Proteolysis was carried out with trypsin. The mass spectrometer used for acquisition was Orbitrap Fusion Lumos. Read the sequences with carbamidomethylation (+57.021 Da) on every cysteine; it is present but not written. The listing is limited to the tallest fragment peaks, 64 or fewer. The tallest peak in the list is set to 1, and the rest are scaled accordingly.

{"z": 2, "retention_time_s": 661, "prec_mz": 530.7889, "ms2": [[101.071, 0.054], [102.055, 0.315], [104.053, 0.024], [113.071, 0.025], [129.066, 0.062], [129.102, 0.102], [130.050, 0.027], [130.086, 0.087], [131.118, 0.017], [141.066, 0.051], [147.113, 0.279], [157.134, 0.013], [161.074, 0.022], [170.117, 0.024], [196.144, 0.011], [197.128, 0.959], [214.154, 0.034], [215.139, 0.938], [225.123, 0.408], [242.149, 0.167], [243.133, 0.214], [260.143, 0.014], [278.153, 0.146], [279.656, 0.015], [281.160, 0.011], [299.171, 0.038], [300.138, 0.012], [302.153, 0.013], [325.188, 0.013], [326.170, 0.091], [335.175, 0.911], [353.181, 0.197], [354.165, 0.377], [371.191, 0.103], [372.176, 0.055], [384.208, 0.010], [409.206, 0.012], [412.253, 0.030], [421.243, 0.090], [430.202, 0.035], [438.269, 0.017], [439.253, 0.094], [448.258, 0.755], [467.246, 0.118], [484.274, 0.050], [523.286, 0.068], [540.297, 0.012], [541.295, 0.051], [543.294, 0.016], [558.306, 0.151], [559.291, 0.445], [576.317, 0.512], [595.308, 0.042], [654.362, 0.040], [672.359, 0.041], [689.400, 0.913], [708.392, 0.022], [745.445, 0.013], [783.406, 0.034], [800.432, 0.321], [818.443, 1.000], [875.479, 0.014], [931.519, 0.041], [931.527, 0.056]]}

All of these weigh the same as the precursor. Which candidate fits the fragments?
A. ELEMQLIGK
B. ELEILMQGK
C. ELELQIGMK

Answer: C

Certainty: 99%
Fragment assignments:
  818.44 y7
  215.14 a2
  689.40 y6
  335.18 y3
  448.26 y4
  576.32 y5
  559.29 y5-NH3
  225.12 b2-H2O
  354.17 b3-H2O
  800.43 y7-H2O
  102.06 a1
  147.11 y1
  243.13 b2
  353.18 int. ELQ-H2O
  242.15 int. LQ
  278.15 y2
  467.25 b4-H2O
  371.19 int. ELQ
  129.10 y1-H2O
  130.09 y1-NH3
  931.53 y8
  372.18 b3
  101.07 Q immonium
  484.27 int. LELQ
  595.31 b5-H2O
  299.17 int. QIG
  214.15 int. LQ-CO
  412.25 int. LQIG
  104.05 M immonium
  708.39 b6-H2O
  260.14 y2-H2O
  302.15 int. IGM